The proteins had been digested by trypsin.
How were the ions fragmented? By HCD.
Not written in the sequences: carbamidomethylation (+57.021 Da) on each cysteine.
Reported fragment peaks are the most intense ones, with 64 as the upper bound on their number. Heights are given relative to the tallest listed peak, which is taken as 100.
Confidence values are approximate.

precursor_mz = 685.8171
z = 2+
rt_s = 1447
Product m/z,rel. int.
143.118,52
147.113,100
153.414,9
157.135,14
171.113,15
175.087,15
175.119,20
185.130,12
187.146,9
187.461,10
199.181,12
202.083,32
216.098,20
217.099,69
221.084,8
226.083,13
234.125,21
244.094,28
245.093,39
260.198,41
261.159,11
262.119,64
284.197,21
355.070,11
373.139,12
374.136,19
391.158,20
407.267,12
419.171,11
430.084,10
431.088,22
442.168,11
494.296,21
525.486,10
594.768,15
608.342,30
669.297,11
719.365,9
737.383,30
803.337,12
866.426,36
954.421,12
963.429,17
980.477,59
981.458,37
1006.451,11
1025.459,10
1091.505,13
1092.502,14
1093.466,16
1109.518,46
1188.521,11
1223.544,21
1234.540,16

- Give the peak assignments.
  * 147.113 = y(1) +K
* 260.198 = y(2) +I
* 407.267 = y(3) +F
* 494.296 = y(4) +S
* 608.342 = y(5) +N
* 737.383 = y(6) +E
* 866.426 = y(7) +E
* 980.477 = y(8) +N
* 1109.518 = y(9) +E
* 1223.544 = y(10) +N
* 262.119 = b(2) +FN
* 391.158 = b(3) +E
* 719.365 = y(6)-H2O
* 963.429 = y(8)-NH3
* 1091.505 = y(9)-H2O
* 1092.502 = y(9)-NH3
* 245.093 = b(2)-NH3
* 374.136 = b(3)-NH3
* 234.125 = a(2)
* 202.083 = internal NS
* 216.098 = internal NE-CO
* 226.083 = internal NE-H2O
* 244.094 = internal NE
* 261.159 = internal FI
* 373.139 = internal ENE

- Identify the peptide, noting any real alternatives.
  FNENEENSFIK (prob. 0.99)